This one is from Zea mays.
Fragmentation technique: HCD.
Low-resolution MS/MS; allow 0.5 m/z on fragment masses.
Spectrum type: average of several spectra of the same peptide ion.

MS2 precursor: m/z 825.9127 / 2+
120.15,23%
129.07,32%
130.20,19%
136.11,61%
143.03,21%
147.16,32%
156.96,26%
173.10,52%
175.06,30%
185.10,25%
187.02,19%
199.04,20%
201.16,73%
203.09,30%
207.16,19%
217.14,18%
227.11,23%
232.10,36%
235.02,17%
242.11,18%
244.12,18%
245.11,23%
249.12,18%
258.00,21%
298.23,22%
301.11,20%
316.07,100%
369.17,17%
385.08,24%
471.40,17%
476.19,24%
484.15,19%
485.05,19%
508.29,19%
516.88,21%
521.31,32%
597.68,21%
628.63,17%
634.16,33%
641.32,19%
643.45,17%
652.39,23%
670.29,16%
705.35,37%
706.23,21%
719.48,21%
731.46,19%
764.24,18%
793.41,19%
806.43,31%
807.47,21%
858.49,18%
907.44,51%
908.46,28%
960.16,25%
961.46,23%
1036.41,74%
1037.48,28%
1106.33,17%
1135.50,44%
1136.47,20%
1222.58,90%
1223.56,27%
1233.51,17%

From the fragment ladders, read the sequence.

Precursor (2+) at m/z 825.9127: neutral mass 1649.811 Da.

In the y series, reading runs from the C-terminus and begins at water plus a proton (19.018):
y1 175.06: +156.04 = R
y2 232.10: +57.04 = G
y? 521.31: +289.21 = possibly C + W (order not shown)
y? 634.16: +112.85 = L/I
y? 705.35: +71.19 = A
y? 806.43: +101.08 = T
y? 907.44: +101.01 = T
y? 1036.41: +128.97 = E
y? 1135.50: +99.09 = V
y? 1222.58: +87.08 = S
Remainder from the last y ion to MH+: 428.24 = a stretch that the mass alone does not identify

The b ions, taken from the N-terminus, build up from a proton (1.007):
b2 201.16: +200.15 = possibly A + E, or C + P, or L/I + S, or T + V (order not shown)
b3 316.07: +114.91 = D

b 316.07 plus y 1222.58 differs from the neutral mass plus two protons by 113.18 = L/I

Reading, N- to C-terminus: <200.15>DLSVETTAL<289.21>GR (unresolved stretches are given as masses). L stands for leucine or isoleucine, which have the same mass.

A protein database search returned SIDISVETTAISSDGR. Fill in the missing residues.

Gap 200.15 -> SI (200.116)
Gap 289.21 -> SSD (289.091)
The whole peptide comes to 1649.811 Da, against 1649.811 measured.

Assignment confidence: very high, 99%
Labelled peaks: 173.10: a2, 175.06: y1, 201.16: b2, 232.10: y2, 316.07: b3, 521.31: y5, 634.16: y6, 705.35: y7, 706.23: y7 13C, 806.43: y8, 807.47: y8 13C, 907.44: y9, 908.46: y9 13C, 1036.41: y10, 1037.48: y10 13C, 1135.50: y11, 1136.47: y11 13C, 1222.58: y12, 1223.56: y12 13C